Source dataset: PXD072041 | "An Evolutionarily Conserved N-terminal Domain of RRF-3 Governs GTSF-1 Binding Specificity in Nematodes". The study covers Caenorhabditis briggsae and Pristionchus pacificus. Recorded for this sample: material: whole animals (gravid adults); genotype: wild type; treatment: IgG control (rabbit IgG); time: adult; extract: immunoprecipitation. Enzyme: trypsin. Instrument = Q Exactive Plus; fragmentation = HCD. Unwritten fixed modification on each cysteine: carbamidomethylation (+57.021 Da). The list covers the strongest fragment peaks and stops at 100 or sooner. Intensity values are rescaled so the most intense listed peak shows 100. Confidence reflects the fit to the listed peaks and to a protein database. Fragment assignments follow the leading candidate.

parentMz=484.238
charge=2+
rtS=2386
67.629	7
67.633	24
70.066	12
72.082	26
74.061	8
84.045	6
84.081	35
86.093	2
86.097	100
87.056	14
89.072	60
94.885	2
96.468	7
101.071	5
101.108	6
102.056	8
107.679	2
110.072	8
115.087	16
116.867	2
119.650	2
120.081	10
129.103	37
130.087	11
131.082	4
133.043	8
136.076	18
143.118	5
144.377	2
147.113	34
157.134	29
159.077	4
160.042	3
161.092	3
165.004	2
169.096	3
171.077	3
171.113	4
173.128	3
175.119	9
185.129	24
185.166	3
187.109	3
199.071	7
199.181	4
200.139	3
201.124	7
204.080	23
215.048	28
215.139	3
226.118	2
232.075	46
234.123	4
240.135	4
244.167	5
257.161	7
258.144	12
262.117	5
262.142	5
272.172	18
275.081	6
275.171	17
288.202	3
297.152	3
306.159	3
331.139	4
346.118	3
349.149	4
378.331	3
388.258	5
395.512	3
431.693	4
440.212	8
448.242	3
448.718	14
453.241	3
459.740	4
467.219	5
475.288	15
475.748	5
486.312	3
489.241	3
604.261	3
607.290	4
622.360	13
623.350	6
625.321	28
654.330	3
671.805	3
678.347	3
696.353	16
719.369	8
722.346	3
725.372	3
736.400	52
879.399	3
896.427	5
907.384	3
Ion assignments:
  147.11 y_1 +K
  275.17 y_2 +Q
  388.26 y_3 +I
  475.29 y_4 +S
  622.36 y_5 +F
  736.40 y_6 +N
  896.43 y_7 +C
  448.72 y_7^2
  232.08 b_2 +AC
  346.12 b_3 +N
  129.10 y_1-18
  130.09 y_1-17
  257.16 y_2-18
  258.14 y_2-17
  719.37 y_6-17
  879.40 y_7-17
  204.08 a_2
  331.14 int(NFS-18)
  349.15 int(NFS)
  84.05 imm(Q-17)
  84.08 imm(K-17)
  86.10 imm(L/I)
  87.06 imm(N)
  101.07 imm(Q)
  101.11 imm(K)
  120.08 imm(F)
  133.04 imm(C(cam))
ID: ACNFSIQK [99%]
Modified residues: only the fixed ones; Elemental formula: C41H66N12O13S; Bond coverage: 7 of 7; Source protein: Serine palmitoyltransferase 1 (WBGene00114119, A0A2A6CG88); Measured neutral mass: 966.461 Da; Order taken from the database: none